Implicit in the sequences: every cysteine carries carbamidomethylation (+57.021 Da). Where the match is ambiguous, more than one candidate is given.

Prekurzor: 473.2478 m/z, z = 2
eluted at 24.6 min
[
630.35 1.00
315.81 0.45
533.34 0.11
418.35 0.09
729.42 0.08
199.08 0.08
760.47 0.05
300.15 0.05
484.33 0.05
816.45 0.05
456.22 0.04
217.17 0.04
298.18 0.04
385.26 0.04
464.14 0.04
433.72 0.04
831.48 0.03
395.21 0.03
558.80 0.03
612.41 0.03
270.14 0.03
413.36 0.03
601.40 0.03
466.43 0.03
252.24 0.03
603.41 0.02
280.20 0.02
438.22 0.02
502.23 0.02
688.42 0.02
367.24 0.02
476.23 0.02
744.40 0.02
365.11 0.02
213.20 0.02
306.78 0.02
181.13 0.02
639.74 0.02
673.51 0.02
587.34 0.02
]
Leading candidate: ESVPDSIAK
Confidence: firm
Chemical formula: C40H68N10O16; Error: -0.5 ppm; Intensity explained: 73%; Cleavages seen: 5 of 8
Fragment annotation:
b2-H2O+ 199.08
b2+ 217.17
b3-H2O+ 298.18
y6++ 315.81
a4+ 385.26
b4-H2O+ 395.21
b4+ 413.36
y4+ 418.35
y5+ 533.34
a6+ 587.34
y6-H2O+ 612.41
y6+ 630.35
y7+ 729.42
y8+ 816.45

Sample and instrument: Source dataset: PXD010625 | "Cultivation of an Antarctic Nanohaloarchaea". Sample conditions: run type: fraction series; organism: Candidatus Nanohaloarchaeum antarcticus with Halorubrum lacusprofundi (enrichment co-culture); material: cells (whole cell protein extract); extract: SDS-PAGE gel slice, in-gel trypsin digest; fraction: gel slice below 52 kDa. Protein digestion was performed with trypsin. Instrument for these spectra: Orbitrap Fusion Lumos. Fragment m/z values are accurate only to about 0.5.